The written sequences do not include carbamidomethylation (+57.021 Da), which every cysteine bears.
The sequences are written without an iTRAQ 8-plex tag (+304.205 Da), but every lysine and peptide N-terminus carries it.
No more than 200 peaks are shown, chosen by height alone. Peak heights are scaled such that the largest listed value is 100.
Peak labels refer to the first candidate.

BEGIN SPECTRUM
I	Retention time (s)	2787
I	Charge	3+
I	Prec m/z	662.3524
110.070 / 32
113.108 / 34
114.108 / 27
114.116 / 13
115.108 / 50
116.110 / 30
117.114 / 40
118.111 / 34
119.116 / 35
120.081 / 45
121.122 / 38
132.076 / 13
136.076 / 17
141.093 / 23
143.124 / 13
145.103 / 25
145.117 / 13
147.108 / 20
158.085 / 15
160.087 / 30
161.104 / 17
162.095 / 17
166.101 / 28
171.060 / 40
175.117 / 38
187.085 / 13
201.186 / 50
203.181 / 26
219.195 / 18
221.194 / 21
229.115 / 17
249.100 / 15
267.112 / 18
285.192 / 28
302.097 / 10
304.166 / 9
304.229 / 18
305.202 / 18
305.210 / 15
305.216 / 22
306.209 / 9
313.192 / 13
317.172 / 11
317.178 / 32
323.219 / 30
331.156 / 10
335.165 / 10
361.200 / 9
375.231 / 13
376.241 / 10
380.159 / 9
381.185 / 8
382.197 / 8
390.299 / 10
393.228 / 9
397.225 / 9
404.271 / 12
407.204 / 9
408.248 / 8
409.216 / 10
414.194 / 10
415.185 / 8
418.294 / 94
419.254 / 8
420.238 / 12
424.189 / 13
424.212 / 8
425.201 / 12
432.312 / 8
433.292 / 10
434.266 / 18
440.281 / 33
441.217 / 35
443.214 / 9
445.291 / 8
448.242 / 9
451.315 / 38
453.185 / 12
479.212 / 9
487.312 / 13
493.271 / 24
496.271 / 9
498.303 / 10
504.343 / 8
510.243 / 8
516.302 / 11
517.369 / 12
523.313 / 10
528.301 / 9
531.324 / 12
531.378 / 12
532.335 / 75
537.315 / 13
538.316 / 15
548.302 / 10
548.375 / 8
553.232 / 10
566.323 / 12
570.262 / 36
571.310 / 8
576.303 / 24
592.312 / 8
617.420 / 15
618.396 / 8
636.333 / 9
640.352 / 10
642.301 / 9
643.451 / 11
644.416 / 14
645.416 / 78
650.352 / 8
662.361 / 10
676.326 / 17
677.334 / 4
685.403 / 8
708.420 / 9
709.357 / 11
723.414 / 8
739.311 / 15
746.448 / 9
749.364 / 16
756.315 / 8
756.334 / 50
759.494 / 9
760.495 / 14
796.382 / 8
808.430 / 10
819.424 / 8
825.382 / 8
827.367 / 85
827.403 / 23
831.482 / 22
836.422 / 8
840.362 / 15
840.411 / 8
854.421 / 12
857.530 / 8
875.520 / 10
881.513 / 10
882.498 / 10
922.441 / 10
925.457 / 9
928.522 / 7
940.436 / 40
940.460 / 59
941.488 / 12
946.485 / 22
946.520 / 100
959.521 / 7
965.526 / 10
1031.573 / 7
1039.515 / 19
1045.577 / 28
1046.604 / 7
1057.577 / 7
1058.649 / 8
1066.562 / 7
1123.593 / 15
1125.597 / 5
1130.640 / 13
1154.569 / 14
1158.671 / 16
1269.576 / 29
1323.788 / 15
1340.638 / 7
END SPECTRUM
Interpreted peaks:
m/z 175.117: y1 +R
m/z 304.166: y2 +E
m/z 441.217: y3 +H
m/z 570.262: y4 +E
m/z 756.334: y5 +W
m/z 827.367: y6 +A
m/z 414.194: y6++
m/z 940.460: y7 +L
m/z 1039.515: y8 +V
m/z 1154.569: y9 +D
m/z 1269.576: y10 +D
m/z 1340.638: y11 +A
m/z 418.294: b1 +I
m/z 532.335: b2 +N
m/z 645.416: b3 +L
m/z 831.482: b5 +AD
m/z 946.520: b6 +D
m/z 1045.577: b7 +V
m/z 1158.671: b8 +L
m/z 424.189: y3-NH3
m/z 553.232: y4-NH3
m/z 739.311: y5-NH3
m/z 922.441: y7-H2O
m/z 390.299: a1
m/z 504.343: a2
m/z 617.420: a3
m/z 302.097: int. ADD
m/z 443.214: int. DDVL
m/z 453.185: int. WEH
m/z 110.070: imm. H
m/z 305.210: intact tag
m/z 113.108: reporter ion
m/z 114.108: reporter ion
m/z 114.116: reporter ion
m/z 115.108: reporter ion
m/z 116.110: reporter ion
m/z 117.114: reporter ion
m/z 118.111: reporter ion
m/z 119.116: reporter ion
m/z 121.122: reporter ion
Candidates:
* INLADDVLAWEHER (0.90)
Cleavages seen: 13 of 13 | Precursor neutral mass: 1984.035 Da | Residues the ladder does not order: none

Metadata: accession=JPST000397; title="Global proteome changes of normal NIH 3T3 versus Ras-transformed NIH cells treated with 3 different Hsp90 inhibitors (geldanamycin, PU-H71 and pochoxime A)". Species of origin: Mus musculus. Cell pellets after 24 h inhibitor or DMSO treatment; tryptic digestion, iTRAQ 8-plex labelling, peptide fractionation, LC-MS/MS on TripleTOF 5600, quantification with ProteinPilot. Conditions of this sample: material: cultured fibroblast cells; time: 24 h treatment; medium: DMEM with 10% fetal bovine serum; mixed in run: normal NIH-3T3 and Ras-transformed NIH-3T3 cells treated with vehicle (DMSO), geldanamycin, PU-H71 or pochoxime A. The protein sample was treated with trypsin for digestion. These spectra were measured on TripleTOF 5600.